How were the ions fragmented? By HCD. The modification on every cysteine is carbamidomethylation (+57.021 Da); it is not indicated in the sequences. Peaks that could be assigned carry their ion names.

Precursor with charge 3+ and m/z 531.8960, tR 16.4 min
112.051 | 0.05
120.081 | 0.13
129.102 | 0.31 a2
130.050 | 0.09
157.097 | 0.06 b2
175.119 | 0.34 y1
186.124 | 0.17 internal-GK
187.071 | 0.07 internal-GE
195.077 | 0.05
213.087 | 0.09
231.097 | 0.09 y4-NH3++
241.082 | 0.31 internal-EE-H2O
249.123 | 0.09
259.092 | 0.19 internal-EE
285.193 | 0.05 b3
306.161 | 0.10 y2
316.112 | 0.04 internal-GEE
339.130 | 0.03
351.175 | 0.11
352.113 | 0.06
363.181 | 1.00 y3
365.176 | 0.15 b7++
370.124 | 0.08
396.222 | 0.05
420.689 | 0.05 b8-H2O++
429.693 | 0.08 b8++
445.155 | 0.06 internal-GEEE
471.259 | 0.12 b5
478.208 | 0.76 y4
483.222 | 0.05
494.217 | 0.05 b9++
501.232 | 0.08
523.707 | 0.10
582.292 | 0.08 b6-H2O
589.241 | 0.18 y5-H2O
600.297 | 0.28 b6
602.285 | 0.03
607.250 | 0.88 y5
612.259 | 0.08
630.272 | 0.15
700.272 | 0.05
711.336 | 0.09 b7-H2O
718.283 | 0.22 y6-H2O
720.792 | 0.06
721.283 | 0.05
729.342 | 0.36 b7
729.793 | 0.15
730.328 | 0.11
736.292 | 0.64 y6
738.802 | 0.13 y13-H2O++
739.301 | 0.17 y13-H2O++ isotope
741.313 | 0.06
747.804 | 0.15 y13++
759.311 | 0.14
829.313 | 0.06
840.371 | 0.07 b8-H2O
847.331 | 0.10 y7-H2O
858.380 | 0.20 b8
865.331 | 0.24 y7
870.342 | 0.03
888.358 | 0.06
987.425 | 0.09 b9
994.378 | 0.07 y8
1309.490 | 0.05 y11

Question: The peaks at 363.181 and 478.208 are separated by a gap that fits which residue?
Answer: gap=115.027; residue=aspartate (D); residue mass=115.027

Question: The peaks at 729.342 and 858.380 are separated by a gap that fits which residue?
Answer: Observed difference: 129.038. Matching residue: glutamate (E). Residue mass: 129.043.

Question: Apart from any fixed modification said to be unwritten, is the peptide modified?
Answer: No modifications to list.

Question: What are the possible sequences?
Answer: VGKGEEEEEEDGMR
Match confidence: very high

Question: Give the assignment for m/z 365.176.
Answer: The signal at m/z 365.176 corresponds to b7++, namely the first 7 residues (VGKGEEE), charge 2+.

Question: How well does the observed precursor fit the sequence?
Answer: Theory gives m/z 531.8948; the error is then +2.3 ppm.

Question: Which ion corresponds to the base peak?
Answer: m/z 363.181 is labelled y3, which refers to the last 3 residues (GMR), charge 1+.